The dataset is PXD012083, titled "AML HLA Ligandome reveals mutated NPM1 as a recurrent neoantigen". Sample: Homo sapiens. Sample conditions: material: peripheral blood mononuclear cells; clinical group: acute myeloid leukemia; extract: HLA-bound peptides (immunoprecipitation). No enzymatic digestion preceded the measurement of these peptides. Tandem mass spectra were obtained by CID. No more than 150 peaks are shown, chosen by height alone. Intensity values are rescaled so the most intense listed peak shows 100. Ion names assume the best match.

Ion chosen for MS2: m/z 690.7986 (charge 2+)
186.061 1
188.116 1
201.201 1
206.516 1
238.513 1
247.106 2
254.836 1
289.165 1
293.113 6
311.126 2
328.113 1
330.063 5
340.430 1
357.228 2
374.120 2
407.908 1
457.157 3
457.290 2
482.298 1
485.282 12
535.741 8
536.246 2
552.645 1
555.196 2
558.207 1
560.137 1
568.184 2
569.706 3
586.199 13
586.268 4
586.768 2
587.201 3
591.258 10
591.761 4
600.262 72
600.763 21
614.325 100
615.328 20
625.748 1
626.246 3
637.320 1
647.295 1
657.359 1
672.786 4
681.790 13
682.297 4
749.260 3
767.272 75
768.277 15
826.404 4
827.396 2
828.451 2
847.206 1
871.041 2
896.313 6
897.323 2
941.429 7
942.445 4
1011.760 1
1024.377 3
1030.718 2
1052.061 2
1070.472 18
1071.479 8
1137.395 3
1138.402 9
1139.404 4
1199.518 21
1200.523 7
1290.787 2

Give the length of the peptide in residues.
It contains 12 residues.

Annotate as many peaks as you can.
* 311.126 = y2 +EY
* 555.196 = y4 +DE
* 767.272 = y6 +PD
* 896.313 = y7 +E
* 1024.377 = y9 +GA
* 357.228 = b3 +RLS
* 485.282 = b5 +GA
* 614.325 = b6 +E
* 826.404 = b8 +PD
* 941.429 = b9 +D
* 1070.472 = b10 +E
* 535.741 = b10++
* 1199.518 = b11 +E
* 600.262 = b11++
* 293.113 = y2-H2O
* 749.260 = y6-H2O
* 591.258 = b11-H2O++
* 457.290 = a5
* 681.790 = parent-H2O++
* 328.113 = PDD internal
* 374.120 = DEE internal
* 457.157 = EPDD internal
* 586.199 = PDDEE internal
* 536.246 = b10++ isotope
* 587.201 = PDDEE internal isotope
* 591.761 = b11-H2O++ isotope
* 600.763 = b11++ isotope
* 615.328 = b6 isotope
* 682.297 = parent-H2O++ isotope
* 768.277 = y6 isotope
* 897.323 = y7 isotope
* 1071.479 = b10 isotope
* 1200.523 = b11 isotope

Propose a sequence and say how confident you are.
RLSGAEPDDEEY
ID confidence: high

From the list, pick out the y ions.
y2, y4, y6, y7 and y9.

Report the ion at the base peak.
The ion at m/z 614.325 is b6, corresponding to the first 6 residues (RLSGAE), charge 1+.

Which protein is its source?
Vacuole membrane protein 1 (VMP1, Q96GC9), residues 213 to 224.